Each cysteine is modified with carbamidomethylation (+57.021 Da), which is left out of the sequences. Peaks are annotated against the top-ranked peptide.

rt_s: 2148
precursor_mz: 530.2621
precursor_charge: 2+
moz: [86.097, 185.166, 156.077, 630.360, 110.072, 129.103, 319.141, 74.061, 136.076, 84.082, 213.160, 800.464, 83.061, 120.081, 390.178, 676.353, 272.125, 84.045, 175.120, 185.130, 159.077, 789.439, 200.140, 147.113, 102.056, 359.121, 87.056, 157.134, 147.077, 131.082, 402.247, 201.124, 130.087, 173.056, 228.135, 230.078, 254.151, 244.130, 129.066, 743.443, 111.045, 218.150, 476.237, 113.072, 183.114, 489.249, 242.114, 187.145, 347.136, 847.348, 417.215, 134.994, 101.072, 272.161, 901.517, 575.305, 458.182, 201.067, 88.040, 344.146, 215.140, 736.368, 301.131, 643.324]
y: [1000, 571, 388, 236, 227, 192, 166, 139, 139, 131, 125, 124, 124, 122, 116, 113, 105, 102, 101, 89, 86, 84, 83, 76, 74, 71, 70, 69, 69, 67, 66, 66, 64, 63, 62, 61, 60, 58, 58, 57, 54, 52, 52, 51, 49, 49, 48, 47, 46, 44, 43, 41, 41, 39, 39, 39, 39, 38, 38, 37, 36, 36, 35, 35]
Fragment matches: 84.045 immonium E-H2O, 86.097 immonium L/I, 87.056 immonium N, 88.040 immonium D, 102.056 immonium E, 110.072 immonium H, 136.076 immonium Y, 156.077 y1, 185.166 a2, 200.140 LN-CO internal, 213.160 b2, 228.135 LN internal, 230.078 ND internal, 301.131 y2-H2O, 319.141 y2, 344.146 DEV internal, 359.121 NDE internal, 390.178 y3, 489.249 y4
Best candidate: VLNDEVAYH
ID confidence: 99%
Mods: none; Elemental formula: C47H70N12O16; Calculated monoisotopic mass: 1058.5033 Da; Precursor error: +6.0 ppm; Bond coverage: 5 of 8; Source protein: Small soluble cyt c (naxL, Q1Q7P4); Residues: 85-93; Peptide ends: one end was not made by the enzyme; Residues the ladder does not order: V1-L2, N3-E5

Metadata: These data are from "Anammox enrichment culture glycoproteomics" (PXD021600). Organisms in this study: Candidatus Kuenenia stuttgartensis and Candidatus Brocadia sapporoensis. Experimental condition: material: enrichment culture biomass. The protease here was trypsin. The instrument was Q Exactive, and the fragmentation method was HCD.